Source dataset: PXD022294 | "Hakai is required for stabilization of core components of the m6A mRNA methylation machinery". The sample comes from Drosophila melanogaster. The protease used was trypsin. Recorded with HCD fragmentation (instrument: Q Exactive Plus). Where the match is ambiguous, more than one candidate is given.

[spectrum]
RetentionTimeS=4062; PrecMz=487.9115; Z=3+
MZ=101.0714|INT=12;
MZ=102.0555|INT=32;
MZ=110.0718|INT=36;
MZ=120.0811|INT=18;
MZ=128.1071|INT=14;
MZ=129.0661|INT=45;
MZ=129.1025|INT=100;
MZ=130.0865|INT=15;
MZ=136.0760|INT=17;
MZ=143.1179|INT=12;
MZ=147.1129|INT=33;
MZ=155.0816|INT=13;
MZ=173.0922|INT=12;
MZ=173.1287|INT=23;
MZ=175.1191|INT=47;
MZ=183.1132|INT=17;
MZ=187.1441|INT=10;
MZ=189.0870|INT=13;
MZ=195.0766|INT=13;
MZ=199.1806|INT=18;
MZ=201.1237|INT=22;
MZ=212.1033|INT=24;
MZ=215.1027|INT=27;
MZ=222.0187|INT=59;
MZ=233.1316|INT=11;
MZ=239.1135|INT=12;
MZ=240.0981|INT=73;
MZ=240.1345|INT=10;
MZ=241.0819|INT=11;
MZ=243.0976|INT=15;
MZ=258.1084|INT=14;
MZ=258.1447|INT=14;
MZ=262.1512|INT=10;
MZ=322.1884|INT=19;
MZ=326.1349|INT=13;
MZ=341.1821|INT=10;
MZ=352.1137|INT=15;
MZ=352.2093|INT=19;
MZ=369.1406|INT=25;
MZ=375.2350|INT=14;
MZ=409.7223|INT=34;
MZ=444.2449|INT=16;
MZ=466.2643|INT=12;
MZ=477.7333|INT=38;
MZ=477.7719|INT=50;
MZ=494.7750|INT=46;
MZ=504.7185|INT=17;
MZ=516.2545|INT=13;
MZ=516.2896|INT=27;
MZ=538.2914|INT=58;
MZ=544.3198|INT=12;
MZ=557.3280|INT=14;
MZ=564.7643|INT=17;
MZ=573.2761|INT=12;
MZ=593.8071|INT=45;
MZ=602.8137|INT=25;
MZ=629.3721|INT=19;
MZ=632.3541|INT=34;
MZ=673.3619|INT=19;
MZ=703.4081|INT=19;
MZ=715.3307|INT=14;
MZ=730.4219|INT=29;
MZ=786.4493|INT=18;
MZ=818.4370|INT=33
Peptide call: EQESGLDSELAKR
Confidence in the match: very strong, 99%
Next best: n/a
Cleavages seen: 7 of 12; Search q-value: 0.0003; Taxon: Drosophila melanogaster; Precursor neutral mass: 1460.713 Da; Stretches of unproven order: E1-Q2, S8-K12
Peaks accounted for: 175.1191 (y1 +R), 703.4081 (y6), 352.2093 (y6 2+), 818.4370 (y7 +D), 409.7223 (y7 2+), 466.2643 (y8 2+ +L), 494.7750 (y9 2+ +G), 538.2914 (y10 2+ +S), 602.8137 (y11 2+ +E), 258.1084 (b2 +EQ), 593.8071 (y11-H2O 2+), 240.0981 (b2-H2O), 241.0819 (b2-NH3), 369.1406 (b3-H2O), 102.0555 (a1), 240.1345 (int. SGL-H2O), 258.1447 (int. SGL), 101.0714 (imm(Q))